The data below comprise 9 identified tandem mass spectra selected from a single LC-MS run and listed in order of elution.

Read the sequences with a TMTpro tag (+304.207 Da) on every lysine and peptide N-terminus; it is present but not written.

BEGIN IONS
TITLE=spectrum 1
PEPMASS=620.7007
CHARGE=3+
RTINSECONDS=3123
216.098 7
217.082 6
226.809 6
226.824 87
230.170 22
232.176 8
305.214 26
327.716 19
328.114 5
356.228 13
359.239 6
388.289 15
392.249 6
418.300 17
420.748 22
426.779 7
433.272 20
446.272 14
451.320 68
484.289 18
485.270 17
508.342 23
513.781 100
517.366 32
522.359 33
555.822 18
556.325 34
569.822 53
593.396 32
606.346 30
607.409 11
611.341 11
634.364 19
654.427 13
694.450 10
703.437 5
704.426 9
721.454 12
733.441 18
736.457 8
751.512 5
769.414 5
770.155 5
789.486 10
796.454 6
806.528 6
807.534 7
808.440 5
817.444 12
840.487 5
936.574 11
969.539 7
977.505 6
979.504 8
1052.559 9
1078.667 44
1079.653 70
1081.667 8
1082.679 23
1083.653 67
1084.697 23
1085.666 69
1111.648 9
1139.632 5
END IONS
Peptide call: LVHGEEGLQAAK - 99%
Modifications: only the fixed ones
Error: +2.2 ppm
Explained intensity: 34%
Neutral mass: 1859.080 Da
Fragment annotation: {"intact tag": 305.21, "b3++": 327.72, "b4++": 356.23, "b1": 418.30, "b5++": 420.75, "y1": 451.32, "b6++": 485.27, "b7++": 513.78, "b2": 517.37, "y2": 522.36, "y3": 593.40, "b3": 654.43, "y4-NH3": 704.43, "y4": 721.45, "b5": 840.49, "b6": 969.54, "a8": 1111.65, "b8": 1139.63}

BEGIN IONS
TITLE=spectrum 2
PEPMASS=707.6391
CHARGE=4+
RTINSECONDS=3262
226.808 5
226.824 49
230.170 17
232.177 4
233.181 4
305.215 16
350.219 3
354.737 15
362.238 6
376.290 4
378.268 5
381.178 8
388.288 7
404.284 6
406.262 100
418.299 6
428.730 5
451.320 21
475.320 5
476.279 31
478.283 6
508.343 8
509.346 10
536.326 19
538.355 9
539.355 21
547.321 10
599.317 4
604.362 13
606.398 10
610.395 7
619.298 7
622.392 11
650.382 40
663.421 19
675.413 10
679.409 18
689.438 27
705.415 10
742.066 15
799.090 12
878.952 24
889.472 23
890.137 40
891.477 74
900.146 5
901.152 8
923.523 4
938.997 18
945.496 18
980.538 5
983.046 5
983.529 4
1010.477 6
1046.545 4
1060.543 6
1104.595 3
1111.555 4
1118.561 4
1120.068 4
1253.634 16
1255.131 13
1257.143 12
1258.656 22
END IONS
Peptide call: GLETPLRPPVHEMDNETRK - 99%
Modifications: only the fixed ones
Error: -1.2 ppm
Explained intensity: 22%
Neutral mass: 2826.527 Da
Fragment annotation: {"intact tag": 305.22, "y3++": 354.74, "b1": 362.24, "y1": 451.32, "b2": 475.32, "y5++": 476.28, "b7++": 536.33, "y7++": 599.32, "b3": 604.36, "b4": 705.42, "y16+++": 742.07, "y12++": 878.95, "b14++": 939.00, "b16++": 1060.54}

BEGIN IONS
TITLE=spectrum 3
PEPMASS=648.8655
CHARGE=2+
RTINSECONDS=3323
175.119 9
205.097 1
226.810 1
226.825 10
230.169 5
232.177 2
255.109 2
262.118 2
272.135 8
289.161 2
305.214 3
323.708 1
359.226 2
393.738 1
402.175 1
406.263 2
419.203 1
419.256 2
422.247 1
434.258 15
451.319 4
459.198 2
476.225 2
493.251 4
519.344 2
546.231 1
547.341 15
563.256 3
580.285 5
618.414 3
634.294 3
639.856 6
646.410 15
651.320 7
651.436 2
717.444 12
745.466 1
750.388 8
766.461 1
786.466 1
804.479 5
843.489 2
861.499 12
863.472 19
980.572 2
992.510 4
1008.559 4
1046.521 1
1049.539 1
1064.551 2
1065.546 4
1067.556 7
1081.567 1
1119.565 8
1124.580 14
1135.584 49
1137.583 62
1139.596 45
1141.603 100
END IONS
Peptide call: ELVASGFNR - 99%
Modifications: only the fixed ones
Error: +0.5 ppm
Explained intensity: 33%
Neutral mass: 1295.716 Da
Fragment annotation: {"y1": 175.12, "y2-NH3": 272.14, "y2": 289.16, "intact tag": 305.21, "a1": 406.26, "y3-NH3": 419.20, "b1": 434.26, "y4-NH3": 476.23, "y4": 493.25, "a2": 519.34, "b2": 547.34, "y5-NH3": 563.26, "y5": 580.29, "a3": 618.41, "y6-NH3": 634.29, "precursor-H2O++": 639.86, "b3": 646.41, "y6": 651.32, "b4": 717.44, "y7": 750.39, "b5-H2O": 786.47, "b5": 804.48, "b6-H2O": 843.49, "b6": 861.50, "y8": 863.47, "a7": 980.57, "b7": 1008.56}

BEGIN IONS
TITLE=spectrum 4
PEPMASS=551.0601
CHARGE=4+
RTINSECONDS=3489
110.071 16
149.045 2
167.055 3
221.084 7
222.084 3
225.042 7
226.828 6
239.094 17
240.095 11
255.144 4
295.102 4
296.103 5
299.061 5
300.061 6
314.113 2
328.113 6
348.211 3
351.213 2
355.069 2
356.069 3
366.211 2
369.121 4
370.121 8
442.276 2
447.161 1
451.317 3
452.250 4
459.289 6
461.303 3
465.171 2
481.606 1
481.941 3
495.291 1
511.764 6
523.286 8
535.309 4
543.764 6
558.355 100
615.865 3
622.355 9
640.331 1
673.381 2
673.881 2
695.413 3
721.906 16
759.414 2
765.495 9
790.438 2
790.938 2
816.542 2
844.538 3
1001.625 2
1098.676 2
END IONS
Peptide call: M[Oxidation]AVHPDDPPRPILGLPR - 99%
Modifications: oxidation on M1
Error: +0.1 ppm
Explained intensity: 63%
Neutral mass: 2200.211 Da
Fragment annotation: {"immonium H": 110.07, "y2-NH3": 255.14, "int PDD": 328.11, "int PPR": 351.21, "y4": 442.28, "b1": 452.25, "b2-CH4SO": 459.29, "y8++": 461.30, "int HPDD": 465.17, "y13+++": 481.61, "a2": 495.29, "b2": 523.29, "b7++": 543.76, "y10++": 558.36, "y11++": 615.87, "b3": 622.36, "y12++": 673.38, "y12++ M+1": 673.88, "b4-CH4SO": 695.41, "y13++": 721.91, "b4": 759.41, "y7": 765.50, "y14++": 790.44, "y14++ M+1": 790.94, "y9-NH3": 1001.63, "y10-NH3": 1098.68}

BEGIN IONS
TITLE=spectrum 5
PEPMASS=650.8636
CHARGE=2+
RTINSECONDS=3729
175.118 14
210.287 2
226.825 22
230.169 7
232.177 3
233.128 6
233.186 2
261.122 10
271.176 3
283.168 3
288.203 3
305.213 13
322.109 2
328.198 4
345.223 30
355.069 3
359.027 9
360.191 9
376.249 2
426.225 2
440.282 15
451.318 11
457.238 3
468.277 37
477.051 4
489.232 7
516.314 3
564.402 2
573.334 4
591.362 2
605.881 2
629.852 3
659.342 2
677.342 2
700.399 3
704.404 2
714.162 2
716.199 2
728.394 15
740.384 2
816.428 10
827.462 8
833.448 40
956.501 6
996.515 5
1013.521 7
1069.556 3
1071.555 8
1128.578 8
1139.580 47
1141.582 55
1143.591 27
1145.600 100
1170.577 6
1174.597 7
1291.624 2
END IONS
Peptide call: YPYVEGLR - 99%
Modifications: only the fixed ones
Error: -1.6 ppm
Explained intensity: 38%
Neutral mass: 1299.713 Da
Fragment annotation: {"y1": 175.12, "y2-NH3": 271.18, "y2": 288.20, "intact tag": 305.21, "y3-NH3": 328.20, "y3": 345.22, "y6-NH3++": 360.19, "a1": 440.28, "y4-NH3": 457.24, "b1": 468.28, "int PYVE": 489.23, "y5": 573.33, "int PYVEGL": 659.34, "a3": 700.40, "b3": 728.39, "y7-NH3": 816.43, "b4": 827.46, "y7": 833.45, "b5": 956.50, "b6": 1013.52}

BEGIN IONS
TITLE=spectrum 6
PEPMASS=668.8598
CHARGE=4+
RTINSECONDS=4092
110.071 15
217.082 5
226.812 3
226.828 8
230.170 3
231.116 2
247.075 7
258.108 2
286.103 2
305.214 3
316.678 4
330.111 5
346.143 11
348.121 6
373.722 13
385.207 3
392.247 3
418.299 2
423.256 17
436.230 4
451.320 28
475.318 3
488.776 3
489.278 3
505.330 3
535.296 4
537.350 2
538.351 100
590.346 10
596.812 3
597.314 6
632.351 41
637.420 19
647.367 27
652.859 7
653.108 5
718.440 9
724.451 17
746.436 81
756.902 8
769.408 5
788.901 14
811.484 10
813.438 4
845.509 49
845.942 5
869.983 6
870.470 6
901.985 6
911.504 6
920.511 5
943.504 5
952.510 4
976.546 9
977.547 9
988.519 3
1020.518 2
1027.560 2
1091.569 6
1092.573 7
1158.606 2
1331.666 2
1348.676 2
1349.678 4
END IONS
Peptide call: SIQPAM[Oxidation]LRDDEILTHPVFNR - 90%
Modifications: oxidation on M6
Error: +0.9 ppm
Explained intensity: 20%
Neutral mass: 2671.410 Da
Fragment annotation: {"immonium H": 110.07, "intact tag": 305.21, "y5++": 316.68, "y6++": 385.21, "b1": 392.25, "y3": 436.23, "b2": 505.33, "y4": 535.30, "y5": 632.35, "precursor-CH4SO++++": 652.86, "precursor-CH4SO++++ M+1": 653.11, "y6": 769.41, "b11++": 788.90, "b13++": 901.99, "b14-H2O++": 943.50, "b14++": 952.51, "y17-CH4SO++": 988.52, "y17++": 1020.52}
Further peaks fit a co-eluting peptide: GLDGVVMDTSSVSK/3 at m/z 668.37, with y1 451.32, b2 475.32, y2 538.35, b3 590.35, y3 637.42, b4 647.37, y4 724.45, b5 746.44, y5 811.48, b6 845.51, b7 976.55, y7 1027.56, b8 1091.57, y8 1158.61

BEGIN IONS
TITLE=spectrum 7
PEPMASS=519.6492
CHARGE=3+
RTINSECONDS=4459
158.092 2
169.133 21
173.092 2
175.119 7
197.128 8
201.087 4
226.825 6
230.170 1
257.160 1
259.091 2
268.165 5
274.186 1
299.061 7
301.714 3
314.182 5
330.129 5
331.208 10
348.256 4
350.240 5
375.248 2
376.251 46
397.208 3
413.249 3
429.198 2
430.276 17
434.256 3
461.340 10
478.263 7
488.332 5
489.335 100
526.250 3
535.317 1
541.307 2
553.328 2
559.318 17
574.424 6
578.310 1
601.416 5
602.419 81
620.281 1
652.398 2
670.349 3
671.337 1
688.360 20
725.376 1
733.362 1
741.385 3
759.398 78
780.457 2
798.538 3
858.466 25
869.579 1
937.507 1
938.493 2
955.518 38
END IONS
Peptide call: AIIPVAEEVGVR - 99%
Modifications: only the fixed ones
Error: -0.0 ppm
Explained intensity: 92%
Neutral mass: 1555.926 Da
Fragment annotation: {"y1-NH3": 158.09, "int PV-CO": 169.13, "int AE-CO": 173.09, "y1": 175.12, "int PV": 197.13, "int AE": 201.09, "y2-NH3": 257.16, "int EE": 259.09, "int PVA": 268.17, "y2": 274.19, "y3-NH3": 314.18, "int AEE": 330.13, "y3": 331.21, "a1": 348.26, "b1": 376.25, "int PVAE": 397.21, "y4-NH3": 413.25, "int VAEE": 429.20, "y4": 430.28, "a2": 461.34, "y9++": 478.26, "b2": 489.34, "int PVAEE": 526.25, "y5-H2O": 541.31, "y5": 559.32, "a3": 574.42, "b3": 602.42, "y6-H2O": 670.35, "y6-NH3": 671.34, "y6": 688.36, "y7-H2O": 741.39, "y7": 759.40, "b5": 798.54, "y8": 858.47, "b6": 869.58, "y9-H2O": 937.51, "y9-NH3": 938.49, "y9": 955.52}

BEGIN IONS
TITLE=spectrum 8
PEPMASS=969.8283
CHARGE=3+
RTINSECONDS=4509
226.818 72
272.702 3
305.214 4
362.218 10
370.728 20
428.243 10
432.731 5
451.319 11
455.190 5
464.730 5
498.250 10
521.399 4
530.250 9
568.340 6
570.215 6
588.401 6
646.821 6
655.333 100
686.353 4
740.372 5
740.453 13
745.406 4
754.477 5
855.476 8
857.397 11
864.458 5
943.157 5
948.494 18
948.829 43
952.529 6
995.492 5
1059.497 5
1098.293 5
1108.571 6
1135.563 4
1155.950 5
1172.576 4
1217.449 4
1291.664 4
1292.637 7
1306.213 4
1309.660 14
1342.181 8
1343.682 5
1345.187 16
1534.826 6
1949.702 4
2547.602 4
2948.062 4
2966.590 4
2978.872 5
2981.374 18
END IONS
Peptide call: AM[Oxidation]YQNMLVVIDPNQDDQPALRR - 90%
Modifications: oxidation on M2
Error: -2.5 ppm
Explained intensity: 54%
Neutral mass: 2906.463 Da
Fragment annotation: {"intact tag": 305.21, "y6-NH3++": 362.22, "y6++": 370.73, "y7++": 428.24, "int DPNQ": 455.19, "int PNQDD": 570.22, "y11-NH3++": 646.82, "y11++": 655.33, "b3": 686.35, "y6": 740.45, "y7": 855.48, "b5-CH4SO": 864.46, "precursor-CH4SO+++": 948.49, "precursor-CH4SO+++ M+1": 948.83, "b6-CH4SO": 995.49, "b6": 1059.50, "b7-CH4SO": 1108.57, "b7": 1172.58, "y11-H2O": 1291.66, "y11-NH3": 1292.64, "y11": 1309.66, "b11-CH4SO": 1534.83}

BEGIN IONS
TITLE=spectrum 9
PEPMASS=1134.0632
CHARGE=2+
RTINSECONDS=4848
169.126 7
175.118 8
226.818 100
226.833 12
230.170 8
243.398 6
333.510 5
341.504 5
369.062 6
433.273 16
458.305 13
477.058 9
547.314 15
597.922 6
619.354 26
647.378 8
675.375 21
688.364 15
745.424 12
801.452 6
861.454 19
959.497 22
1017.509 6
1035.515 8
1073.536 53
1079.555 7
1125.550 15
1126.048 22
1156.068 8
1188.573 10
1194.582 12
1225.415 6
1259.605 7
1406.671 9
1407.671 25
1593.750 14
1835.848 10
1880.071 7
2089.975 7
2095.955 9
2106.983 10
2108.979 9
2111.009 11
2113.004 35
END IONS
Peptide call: QNQWFADNPGMSELGLR - 99%
Modifications: only the fixed ones
Error: -0.3 ppm
Explained intensity: 42%
Neutral mass: 2266.112 Da
Fragment annotation: {"y1": 175.12, "b1": 433.27, "y4": 458.31, "b2": 547.31, "a3": 647.38, "b3": 675.38, "b4": 861.45, "y9": 959.50, "y10": 1073.54, "b6": 1079.56, "precursor-NH3++": 1125.55, "precursor-NH3++ M+1": 1126.05, "y11": 1188.57, "b7": 1194.58, "y12": 1259.61, "y13": 1406.67, "b11": 1593.75}

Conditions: Protease for the digest: trypsin. Instrument | Orbitrap Fusion Lumos.